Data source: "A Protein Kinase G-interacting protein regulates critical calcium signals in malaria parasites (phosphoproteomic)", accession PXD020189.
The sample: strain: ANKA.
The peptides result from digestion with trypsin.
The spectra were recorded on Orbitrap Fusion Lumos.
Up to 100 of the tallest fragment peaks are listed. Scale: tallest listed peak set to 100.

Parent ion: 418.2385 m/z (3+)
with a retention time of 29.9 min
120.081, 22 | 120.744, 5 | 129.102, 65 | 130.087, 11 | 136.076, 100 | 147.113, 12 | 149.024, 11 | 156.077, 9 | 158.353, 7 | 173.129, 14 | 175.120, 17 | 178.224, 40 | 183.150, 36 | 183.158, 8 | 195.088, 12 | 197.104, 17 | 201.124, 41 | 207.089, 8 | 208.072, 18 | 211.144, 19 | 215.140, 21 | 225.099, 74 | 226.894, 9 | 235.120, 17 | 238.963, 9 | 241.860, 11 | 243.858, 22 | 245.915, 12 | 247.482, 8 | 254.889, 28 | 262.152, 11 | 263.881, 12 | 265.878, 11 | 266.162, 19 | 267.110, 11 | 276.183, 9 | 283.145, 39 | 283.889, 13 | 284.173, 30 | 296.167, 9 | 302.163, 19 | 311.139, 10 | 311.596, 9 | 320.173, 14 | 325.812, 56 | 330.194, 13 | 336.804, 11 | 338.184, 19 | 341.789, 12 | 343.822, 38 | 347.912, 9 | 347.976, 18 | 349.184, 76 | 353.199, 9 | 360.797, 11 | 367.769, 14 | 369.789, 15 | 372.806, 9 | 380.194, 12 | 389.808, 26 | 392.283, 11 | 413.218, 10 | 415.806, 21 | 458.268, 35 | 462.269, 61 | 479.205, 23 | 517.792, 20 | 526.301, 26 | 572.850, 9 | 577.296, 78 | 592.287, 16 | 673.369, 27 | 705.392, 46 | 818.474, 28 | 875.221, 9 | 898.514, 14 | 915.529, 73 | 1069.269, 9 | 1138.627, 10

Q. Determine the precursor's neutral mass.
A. By the relation M = (m/z − 1.00728) × 3, M is 1251.694 Da.

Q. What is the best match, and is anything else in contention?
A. LSHPLKDISSR
Probability: 99%
Lower-ranked matches: nothing close

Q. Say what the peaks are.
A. 173.129 (a2); 175.120 (y1); 201.124 (b2); 262.152 (y2); 320.173 (b3-H2O); 338.184 (b3); 349.184 (y3); 353.199 (y6(2+)); 458.268 (y8(2+)); 462.269 (y4); 517.792 (y9-H2O(2+)); 577.296 (y5); 705.392 (y6); 818.474 (y7); 915.529 (y8)

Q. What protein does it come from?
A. glutamate synthase (NADH) (PBANKA_1009500, A0A509AMP0), residues 2331 to 2341.

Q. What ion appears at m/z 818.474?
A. At m/z 818.474 the ion is y7, which denotes the last 7 residues (LKDISSR), charge 1+.

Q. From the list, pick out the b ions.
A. b2 and b3.